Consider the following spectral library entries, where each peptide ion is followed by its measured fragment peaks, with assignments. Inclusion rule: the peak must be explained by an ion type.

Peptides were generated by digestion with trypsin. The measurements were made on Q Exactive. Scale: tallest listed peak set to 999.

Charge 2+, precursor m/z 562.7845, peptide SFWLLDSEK
<peaks>
120.081 ; intensité 617 <immonium F>
129.102 ; intensité 284 <y1-H2O>
130.086 ; intensité 71 <y1-NH3>
147.112 ; intensité 185 <y1>
159.091 ; intensité 688 <immonium W>
207.112 ; intensité 999 <a2>
235.106 ; intensité 73 <b2>
363.188 ; intensité 128 <y3>
421.186 ; intensité 86 <b3>
478.212 ; intensité 157 <y4>
591.298 ; intensité 342 <y5>
704.383 ; intensité 168 <y6>
890.460 ; intensité 471 <y7>
</peaks>
Assignment confidence: confident